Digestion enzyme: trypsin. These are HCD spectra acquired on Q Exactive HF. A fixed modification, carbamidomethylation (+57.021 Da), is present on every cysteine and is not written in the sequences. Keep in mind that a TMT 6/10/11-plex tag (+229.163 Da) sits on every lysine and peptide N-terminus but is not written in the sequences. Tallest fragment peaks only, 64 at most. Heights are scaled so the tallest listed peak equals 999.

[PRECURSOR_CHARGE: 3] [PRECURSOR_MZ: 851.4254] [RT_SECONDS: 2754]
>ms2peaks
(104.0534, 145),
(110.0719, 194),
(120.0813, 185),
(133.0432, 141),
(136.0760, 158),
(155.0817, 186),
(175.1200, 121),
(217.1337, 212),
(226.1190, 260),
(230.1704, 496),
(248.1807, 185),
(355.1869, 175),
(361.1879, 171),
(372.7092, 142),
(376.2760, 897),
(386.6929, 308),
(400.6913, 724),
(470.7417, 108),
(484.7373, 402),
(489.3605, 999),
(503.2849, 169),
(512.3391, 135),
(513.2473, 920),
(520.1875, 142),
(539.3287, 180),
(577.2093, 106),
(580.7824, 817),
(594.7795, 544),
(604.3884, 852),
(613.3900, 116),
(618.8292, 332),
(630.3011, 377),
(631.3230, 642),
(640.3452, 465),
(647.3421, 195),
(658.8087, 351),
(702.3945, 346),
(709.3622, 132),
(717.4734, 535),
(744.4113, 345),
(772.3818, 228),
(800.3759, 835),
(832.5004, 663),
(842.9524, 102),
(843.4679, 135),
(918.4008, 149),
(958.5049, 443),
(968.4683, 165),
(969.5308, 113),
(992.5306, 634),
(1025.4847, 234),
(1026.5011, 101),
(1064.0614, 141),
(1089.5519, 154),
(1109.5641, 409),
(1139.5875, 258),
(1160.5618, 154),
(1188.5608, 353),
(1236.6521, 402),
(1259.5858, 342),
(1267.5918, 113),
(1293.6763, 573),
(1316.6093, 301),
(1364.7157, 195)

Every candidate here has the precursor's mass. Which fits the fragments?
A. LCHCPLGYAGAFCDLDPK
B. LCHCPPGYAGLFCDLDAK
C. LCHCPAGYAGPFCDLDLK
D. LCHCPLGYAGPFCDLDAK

Result: C, LCHCPAGYAGPFCDLDLK.

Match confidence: almost certain
Annotated peaks: 376.2760 is y1; 489.3605 is y2; 604.3884 is y3; 717.4734 is y4; 832.5004 is y5; 992.5306 is y6; 1236.6521 is y8; 618.8292 is y8^2; 1293.6763 is y9; 647.3421 is y9^2; 1364.7157 is y10; 503.2849 is b2; 640.3452 is b3; 800.3759 is b4; 400.6913 is b4^2; 968.4683 is b6; 484.7373 is b6^2; 1025.4847 is b7; 513.2473 is b7^2; 1188.5608 is b8; 594.7795 is b8^2; 1259.5858 is b9; 630.3011 is b9^2; 1316.6093 is b10; 658.8087 is b10^2; 918.4008 is b14^2; 772.3818 is a4; 1160.5618 is a8; 155.0817 is internal-GP; 226.1190 is internal-PAG; 520.1875 is internal-PFCD; 110.0719 is imm H; 120.0813 is imm F; 133.0432 is imm C(cam); 136.0760 is imm Y; 230.1704 is intact tag